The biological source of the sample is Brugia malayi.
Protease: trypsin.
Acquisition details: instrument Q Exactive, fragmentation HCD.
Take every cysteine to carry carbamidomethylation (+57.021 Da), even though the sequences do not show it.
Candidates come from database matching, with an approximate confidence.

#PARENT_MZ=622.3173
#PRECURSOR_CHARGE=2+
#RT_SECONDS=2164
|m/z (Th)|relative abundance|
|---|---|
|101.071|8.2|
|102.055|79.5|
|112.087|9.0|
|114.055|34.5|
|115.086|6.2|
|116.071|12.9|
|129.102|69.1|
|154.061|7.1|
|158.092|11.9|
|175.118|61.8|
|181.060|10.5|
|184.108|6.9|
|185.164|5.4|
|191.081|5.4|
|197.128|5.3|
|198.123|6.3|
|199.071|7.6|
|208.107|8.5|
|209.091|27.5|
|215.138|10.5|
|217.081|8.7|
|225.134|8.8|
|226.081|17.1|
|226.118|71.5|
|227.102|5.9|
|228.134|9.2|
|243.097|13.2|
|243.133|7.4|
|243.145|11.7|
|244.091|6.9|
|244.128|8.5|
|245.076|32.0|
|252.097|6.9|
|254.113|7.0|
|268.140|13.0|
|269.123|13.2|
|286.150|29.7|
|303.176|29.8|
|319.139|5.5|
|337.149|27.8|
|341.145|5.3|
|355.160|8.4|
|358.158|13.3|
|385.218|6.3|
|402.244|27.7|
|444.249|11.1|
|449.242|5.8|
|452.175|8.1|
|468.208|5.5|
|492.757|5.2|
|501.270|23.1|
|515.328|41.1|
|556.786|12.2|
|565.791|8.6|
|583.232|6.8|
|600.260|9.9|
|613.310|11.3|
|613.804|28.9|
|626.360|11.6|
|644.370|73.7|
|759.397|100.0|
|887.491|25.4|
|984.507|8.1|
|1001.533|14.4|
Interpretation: [+42.0106]-AENKDELVQR
Match probability: 99%
Formula: C51H86N16O20
Calculated mass: 1242.6204 Da
Mass error: -0.3 ppm
Intensity explained: 69%
Neutral mass: 1242.620 Da
Assignments:
759.397 → y6
102.055 → E immonium
644.370 → y5
175.118 → y1
515.328 → y4
114.055 → b1
245.076 → int DE
303.176 → y2
286.150 → y2-NH3
613.804 → prec-NH3^2
402.244 → y3
887.491 → y7
501.270 → y8^2
226.081 → int EN-H2O
1001.533 → y8
358.158 → int DEL
243.097 → b2
556.786 → y9-H2O^2
158.092 → y1-NH3
243.145 → int NK
626.360 → y5-H2O
613.310 → prec-H2O^2
444.249 → y7^2
215.138 → int EL-CO
600.260 → b5
228.134 → int VQ
112.087 → R-NH3 immonium
217.081 → int DE-CO
565.791 → y9^2
244.128 → int KD
101.071 → Q immonium
984.507 → y8-NH3
243.133 → int EL
244.091 → int EN
583.232 → b5-NH3
385.218 → y3-NH3
468.208 → b4-NH3
492.757 → y8-NH3^2